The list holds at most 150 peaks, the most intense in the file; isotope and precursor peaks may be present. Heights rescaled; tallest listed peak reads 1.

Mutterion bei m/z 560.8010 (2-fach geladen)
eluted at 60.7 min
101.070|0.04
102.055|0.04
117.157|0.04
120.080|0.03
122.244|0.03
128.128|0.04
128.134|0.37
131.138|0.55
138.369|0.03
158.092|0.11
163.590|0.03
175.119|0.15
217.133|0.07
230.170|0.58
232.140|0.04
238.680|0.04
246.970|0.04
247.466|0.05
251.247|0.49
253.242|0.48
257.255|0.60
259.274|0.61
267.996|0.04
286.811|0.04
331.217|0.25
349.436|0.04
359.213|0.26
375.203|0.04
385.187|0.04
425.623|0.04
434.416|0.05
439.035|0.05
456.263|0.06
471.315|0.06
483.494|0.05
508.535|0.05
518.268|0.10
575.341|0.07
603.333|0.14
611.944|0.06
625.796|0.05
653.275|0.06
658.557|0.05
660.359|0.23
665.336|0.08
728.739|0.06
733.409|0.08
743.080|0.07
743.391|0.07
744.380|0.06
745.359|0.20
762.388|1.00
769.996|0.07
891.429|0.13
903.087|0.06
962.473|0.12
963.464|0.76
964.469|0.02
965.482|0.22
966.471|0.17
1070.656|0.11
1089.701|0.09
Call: (tmt)-EPFGTQGR, almost certain, 99%
PTMs: a TMT 6/10/11-plex tag on the N-terminus; Chemical formula: C46[13C]4H78N13[15N]O15; Calculated monoisotopic mass: 1119.5876 Da; Precursor mass error: -0.1 ppm; Matched intensity: 46%; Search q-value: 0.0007; Species: Mytilus galloprovincialis; Measured neutral mass: 1119.587 Da
Fragment assignments: 175.119 y(1); 232.140 y(2); 518.268 y(5); 665.336 y(6); 762.388 y(7); 359.213 b(1); 456.263 b(2); 603.333 b(3); 660.359 b(4); 158.092 y(1)-NH3; 744.380 y(7)-H2O; 745.359 y(7)-NH3; 743.391 b(5)-H2O; 331.217 a(1); 575.341 a(3); 101.070 imm. Q; 102.055 imm. E; 120.080 imm. F; 230.170 whole tag; 128.128 tag reporter; 128.134 tag reporter; 131.138 tag reporter

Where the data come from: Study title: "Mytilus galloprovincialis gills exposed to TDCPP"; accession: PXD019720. The specimen is from Mytilus galloprovincialis. The sample: run type: fraction series; material: gills; mixed conditions: control, solvent control (acetone) and TDCPP 10 µg/L at 7 and 28 days; extract: high pH reversed-phase peptide fraction; fraction: fraction 3. The protein sample was treated with trypsin for digestion. These spectra were measured on LTQ Orbitrap Elite.